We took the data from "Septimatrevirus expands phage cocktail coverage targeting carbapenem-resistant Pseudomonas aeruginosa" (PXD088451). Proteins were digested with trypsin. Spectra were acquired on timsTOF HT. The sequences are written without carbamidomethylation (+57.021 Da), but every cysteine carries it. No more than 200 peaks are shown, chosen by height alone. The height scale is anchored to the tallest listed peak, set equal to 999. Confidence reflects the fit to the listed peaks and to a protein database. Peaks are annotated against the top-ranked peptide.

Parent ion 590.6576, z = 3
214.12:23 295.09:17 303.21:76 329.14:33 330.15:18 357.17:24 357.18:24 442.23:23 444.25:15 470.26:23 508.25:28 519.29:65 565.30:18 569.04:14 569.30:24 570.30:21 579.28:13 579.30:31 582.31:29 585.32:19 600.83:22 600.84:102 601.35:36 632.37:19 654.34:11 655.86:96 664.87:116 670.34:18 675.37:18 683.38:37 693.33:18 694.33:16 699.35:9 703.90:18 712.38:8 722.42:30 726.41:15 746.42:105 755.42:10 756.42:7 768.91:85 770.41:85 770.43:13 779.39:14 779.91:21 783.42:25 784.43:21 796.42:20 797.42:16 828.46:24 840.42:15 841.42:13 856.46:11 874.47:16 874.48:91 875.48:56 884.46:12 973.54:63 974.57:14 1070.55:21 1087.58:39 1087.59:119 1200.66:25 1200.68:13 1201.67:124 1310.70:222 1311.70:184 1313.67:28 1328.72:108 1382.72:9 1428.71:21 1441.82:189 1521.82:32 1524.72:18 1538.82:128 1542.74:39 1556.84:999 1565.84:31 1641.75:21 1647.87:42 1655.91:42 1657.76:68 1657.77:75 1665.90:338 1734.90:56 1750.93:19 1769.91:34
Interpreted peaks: {"214.12": "b2", "303.21": "y2", "329.14": "b3", "357.18": "internal DLQ", "442.23": "b4", "470.26": "internal DLQL", "519.29": "y4", "600.84": "y10 2+", "632.37": "y5", "655.86": "y11-H2O 2+", "664.87": "y11 2+", "683.38": "b6", "746.42": "y6", "770.41": "y13-NH3 2+", "828.46": "y14 2+", "856.46": "y7-H2O", "874.47": "y7", "973.54": "y8", "1070.55": "y9-NH3", "1087.59": "y9", "1200.68": "y10", "1328.72": "y11", "1441.82": "y12", "1538.82": "y13-H2O", "1556.84": "y13", "1655.91": "y14"}
Proposed peptide: NVDLQLNVQNLTDKR (prob. 99%)
Mods: none
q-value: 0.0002
Residues whose order the peaks leave open: T12-D13, K14-R15